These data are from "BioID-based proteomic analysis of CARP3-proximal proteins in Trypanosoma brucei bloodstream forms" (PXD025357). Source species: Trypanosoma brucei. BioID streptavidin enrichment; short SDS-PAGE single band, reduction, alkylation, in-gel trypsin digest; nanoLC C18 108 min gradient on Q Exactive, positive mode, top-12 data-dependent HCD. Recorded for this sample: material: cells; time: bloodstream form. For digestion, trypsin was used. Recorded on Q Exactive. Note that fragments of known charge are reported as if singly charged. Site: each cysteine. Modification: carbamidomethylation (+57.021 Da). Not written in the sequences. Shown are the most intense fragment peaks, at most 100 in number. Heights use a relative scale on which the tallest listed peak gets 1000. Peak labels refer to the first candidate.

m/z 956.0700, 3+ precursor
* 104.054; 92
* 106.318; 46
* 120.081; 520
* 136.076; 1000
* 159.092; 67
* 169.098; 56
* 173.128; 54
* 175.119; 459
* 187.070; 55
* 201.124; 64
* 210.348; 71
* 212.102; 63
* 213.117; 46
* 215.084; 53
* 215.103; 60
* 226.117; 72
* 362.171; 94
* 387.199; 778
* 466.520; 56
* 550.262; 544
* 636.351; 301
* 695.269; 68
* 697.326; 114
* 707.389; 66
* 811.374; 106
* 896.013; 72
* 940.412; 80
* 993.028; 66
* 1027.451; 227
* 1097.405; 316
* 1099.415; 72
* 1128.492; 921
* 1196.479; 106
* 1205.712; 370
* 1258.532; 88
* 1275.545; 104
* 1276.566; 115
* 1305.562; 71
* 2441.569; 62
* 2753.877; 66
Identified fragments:
- 104.054: M immonium
- 120.081: F immonium
- 136.076: Y immonium
- 173.128: a2
- 175.119: y1
- 187.070: int AD
- 201.124: b2
- 215.103: int DV
- 387.199: y3
- 550.262: y4
- 695.269: b7
- 697.326: y5
- 811.374: y6
- 940.412: y7
- 1027.451: y8
- 1097.405: b11
- 1128.492: y9
- 1196.479: b12
- 1258.532: y10-NH3
- 1275.545: y10
Call: VTGCGGYSEADVMTYFTSENFYPDR
Est. probability: 0.99
PTMs: only the fixed ones
Matched intensity: 75%
Bond coverage: 13 of 24
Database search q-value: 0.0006
From protein: RNA-binding protein (Tb11.01.5680, Q382C8)
Position in protein: 378-402
Organism: Trypanosoma brucei
Measured neutral mass: 2865.188 Da
Residues whose order the peaks leave open: V1-T2, G3-Y7, S8-D11, M13-Y15, P23-D24